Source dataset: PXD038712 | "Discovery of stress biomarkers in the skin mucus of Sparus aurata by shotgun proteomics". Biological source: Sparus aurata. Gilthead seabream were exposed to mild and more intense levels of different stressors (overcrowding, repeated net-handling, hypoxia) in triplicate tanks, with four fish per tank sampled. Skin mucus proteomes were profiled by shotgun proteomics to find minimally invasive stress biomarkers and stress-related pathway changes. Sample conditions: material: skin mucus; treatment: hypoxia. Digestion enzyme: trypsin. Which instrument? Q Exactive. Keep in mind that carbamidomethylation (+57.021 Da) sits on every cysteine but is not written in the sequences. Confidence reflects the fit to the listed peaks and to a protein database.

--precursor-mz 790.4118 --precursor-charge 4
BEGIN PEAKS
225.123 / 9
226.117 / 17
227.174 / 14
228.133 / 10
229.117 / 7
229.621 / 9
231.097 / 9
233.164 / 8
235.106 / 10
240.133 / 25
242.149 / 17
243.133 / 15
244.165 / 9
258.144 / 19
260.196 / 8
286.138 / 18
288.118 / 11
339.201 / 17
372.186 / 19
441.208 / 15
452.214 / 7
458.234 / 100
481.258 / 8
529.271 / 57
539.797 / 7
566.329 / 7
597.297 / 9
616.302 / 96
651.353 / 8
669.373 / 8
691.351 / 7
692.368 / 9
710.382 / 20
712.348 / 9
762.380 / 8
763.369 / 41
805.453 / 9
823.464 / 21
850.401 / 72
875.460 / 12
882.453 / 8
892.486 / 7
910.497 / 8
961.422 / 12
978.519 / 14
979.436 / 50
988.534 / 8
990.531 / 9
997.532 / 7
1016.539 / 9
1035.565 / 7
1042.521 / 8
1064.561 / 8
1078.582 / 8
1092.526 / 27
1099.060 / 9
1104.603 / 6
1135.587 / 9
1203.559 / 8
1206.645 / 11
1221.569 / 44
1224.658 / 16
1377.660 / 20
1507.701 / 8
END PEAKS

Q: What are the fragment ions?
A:
458.234,y4
229.621,y4^2+
529.271,y5
616.302,y6
763.369,y7
850.401,y8
979.436,y9
1092.526,y10
1221.569,y11
1377.660,y13
258.144,b3
372.186,b4
597.297,b6
710.382,b7
823.464,b8
910.497,b9
997.532,b10
1224.658,b13
441.208,y4-NH3
1203.559,y11-H2O
240.133,b3-H2O
452.214,b5-NH3
692.368,b7-H2O
805.453,b8-H2O
892.486,b9-H2O
1078.582,b11-H2O
1206.645,b13-H2O
225.123,internal-EI-H2O
226.117,internal-PQ
227.174,internal-LL
228.133,internal-VAG
229.117,internal-VE
231.097,internal-TE
235.106,internal-SF
242.149,internal-QL
243.133,internal-EI
286.138,internal-EGV
288.118,internal-TEG
339.201,internal-PQL

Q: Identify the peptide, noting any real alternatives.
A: ASVNPQLLSSVAGLLTTEGVEIESFSAPADR
Assignment confidence: 99%

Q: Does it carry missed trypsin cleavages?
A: No site was missed.

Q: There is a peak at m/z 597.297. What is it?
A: mz=597.297; ion=b6; description=the first 6 residues (ASVNPQ), charge 1+